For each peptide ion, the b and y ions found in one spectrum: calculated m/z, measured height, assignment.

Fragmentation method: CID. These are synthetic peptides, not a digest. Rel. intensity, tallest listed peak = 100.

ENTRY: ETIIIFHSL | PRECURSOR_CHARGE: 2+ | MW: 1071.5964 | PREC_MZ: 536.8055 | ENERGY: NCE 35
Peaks
219.134  3 = y2
231.098  2 = b2
252.134  1 = y4^2
344.182  5 = b3
356.193  9 = y3
365.218  2 = y6^2
421.760  4 = y7^2
427.742  1 = b7^2
457.266  9 = b4
471.258  3 = b8^2
472.284  1 = y8^2
503.261  63 = y4
570.350  6 = b5
616.345  100 = y5
717.418  2 = b6
729.429  22 = y6
842.513  8 = y7
854.477  3 = b7
941.509  1 = b8
943.561  1 = y8
END

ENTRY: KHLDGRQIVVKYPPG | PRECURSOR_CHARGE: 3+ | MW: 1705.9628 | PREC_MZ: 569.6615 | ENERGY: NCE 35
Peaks
173.092  4 = y2
190.126  1 = b3^2
266.161  4 = b2
270.145  31 = y3
276.150  3 = b5^2
281.155  1 = y5^2
354.201  2 = b6^2
379.245  7 = b3
380.224  2 = y7^2
418.230  3 = b7^2
433.208  9 = y4
474.772  14 = b8^2
494.272  22 = b4
524.307  16 = b9^2
551.294  43 = b5
561.303  49 = y5
573.841  4 = b10^2
578.846  4 = y10^2
607.356  42 = y11^2
637.888  7 = b11^2
660.372  5 = y6
664.870  21 = y12^2
707.395  5 = b6
719.420  26 = b12^2
721.412  56 = y13^2
759.440  36 = y7
767.946  11 = b13^2
789.941  100 = y14^2
816.473  3 = b14^2
835.453  1 = b7
872.524  1 = y8
948.537  2 = b8
1000.583  2 = y9
1047.606  1 = b9
1146.674  3 = b10
1156.684  1 = y10
1213.705  1 = y11
1328.732  1 = y12
END

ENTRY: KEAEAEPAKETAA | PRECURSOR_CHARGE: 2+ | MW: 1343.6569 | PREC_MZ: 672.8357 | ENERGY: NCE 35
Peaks
329.182  9 = b3
391.182  28 = y4
519.277  24 = y5
529.262  4 = b5
542.269  37 = b10^2
592.793  6 = b11^2
608.788  20 = y12^2
628.312  98 = b12^2
658.304  100 = b6
687.367  54 = y7
755.357  7 = b7
816.410  15 = y8
826.394  30 = b8
954.489  23 = b9
1016.490  9 = y10
1083.532  14 = b10
1087.527  25 = y11
1184.579  4 = b11
1216.569  9 = y12
END

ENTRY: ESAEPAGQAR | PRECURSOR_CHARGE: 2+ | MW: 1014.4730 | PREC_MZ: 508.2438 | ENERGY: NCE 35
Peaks
175.119  3 = y1
217.082  2 = b2
246.156  4 = y2
288.119  4 = b3
300.167  30 = y6^2
364.688  1 = y7^2
400.206  11 = y8^2
417.162  17 = b4
431.236  35 = y4
443.723  4 = y9^2
502.273  100 = y5
514.214  1 = b5
599.326  100 = y6
642.273  5 = b7
728.369  2 = y7
770.332  9 = b8
799.406  7 = y8
841.369  2 = b9
886.438  4 = y9
END

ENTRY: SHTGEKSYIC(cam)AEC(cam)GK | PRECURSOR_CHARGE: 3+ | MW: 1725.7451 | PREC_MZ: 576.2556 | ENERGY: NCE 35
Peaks
204.134  1 = y2
225.098  25 = b2
247.107  1 = y4^2
256.609  1 = b5^2
282.626  1 = y5^2
320.656  1 = b6^2
326.146  5 = b3
362.641  5 = y6^2
364.165  9 = y3
364.172  9 = b7^2
383.167  1 = b4
419.183  5 = y7^2
445.704  1 = b8^2
493.208  15 = y4
500.715  2 = y8^2
502.246  8 = b9^2
512.210  4 = b5
544.231  4 = y9^2
564.245  38 = y5
608.278  4 = y10^2
617.780  2 = b11^2
640.305  3 = b6
682.301  2 = b12^2
701.310  94 = y12^2
724.275  35 = y6
727.337  2 = b7
751.834  100 = y13^2
762.316  2 = b13^2
790.827  7 = b14^2
820.364  1 = y14^2
837.359  11 = y7
890.400  2 = b8
1000.423  4 = y8
1003.484  2 = b9
1087.455  5 = y9
1163.515  1 = b10
1215.550  1 = y10
1234.552  1 = b11
1363.595  1 = b12
1401.614  1 = y12
END

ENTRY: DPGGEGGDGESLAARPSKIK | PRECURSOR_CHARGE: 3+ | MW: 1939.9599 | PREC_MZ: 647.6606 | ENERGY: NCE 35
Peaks
213.087  4 = b2
238.166  1 = y4^2
260.197  1 = y2
270.108  5 = b3
286.692  1 = y5^2
327.130  8 = b4
364.742  1 = y6^2
388.292  1 = y3
400.261  1 = y7^2
435.780  2 = y8^2
456.173  23 = b5
475.324  1 = y4
492.322  1 = y9^2
513.194  5 = b6
535.838  6 = y10^2
570.215  3 = b7
572.377  4 = y5
600.359  3 = y11^2
628.870  24 = y12^2
685.242  5 = b8
685.303  5 = b15^2
686.383  9 = y13^2
714.894  19 = y14^2
728.478  1 = y6
733.829  1 = b16^2
742.264  1 = b9
743.405  100 = y15^2
799.515  11 = y7
807.926  32 = y16^2
836.437  39 = y17^2
841.392  5 = b18^2
864.947  52 = y18^2
870.552  2 = y8
871.306  3 = b10
897.935  4 = b19^2
913.474  1 = y19^2
958.338  1 = b11
983.636  1 = y9
1070.668  1 = y10
1071.422  1 = b12
1142.460  1 = b13
1213.497  1 = b14
1256.732  1 = y12
1369.598  1 = b15
1371.759  1 = y13
1428.781  1 = y14
1553.683  1 = b17
END

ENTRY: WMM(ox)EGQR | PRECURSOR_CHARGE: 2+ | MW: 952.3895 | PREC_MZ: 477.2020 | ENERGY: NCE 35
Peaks
175.119  6 = y1
245.124  1 = y4^2
303.178  4 = y2
318.127  22 = b2
360.199  17 = y3
384.162  4 = y6^2
465.162  10 = b3
489.242  22 = y4
594.205  6 = b4
636.277  100 = y5
651.227  2 = b5
767.317  22 = y6
779.285  3 = b6
END

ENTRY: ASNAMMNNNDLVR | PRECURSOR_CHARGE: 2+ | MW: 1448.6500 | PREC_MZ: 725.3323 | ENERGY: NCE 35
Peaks
273.119  5 = b3
274.187  9 = y2
344.156  15 = b4
387.271  13 = y3
475.197  18 = b5
488.237  1 = y8^2
502.298  14 = y4
553.758  5 = y9^2
589.276  16 = y10^2
606.237  15 = b6
616.341  17 = y5
646.298  20 = y11^2
689.814  3 = y12^2
720.280  1 = b7
730.384  8 = y6
834.323  4 = b8
844.427  75 = y7
948.366  4 = b9
975.468  100 = y8
1063.393  6 = b10
1106.508  51 = y9
1176.477  5 = b11
1177.545  14 = y10
1275.546  14 = b12
1291.588  1 = y11
1378.620  1 = y12
END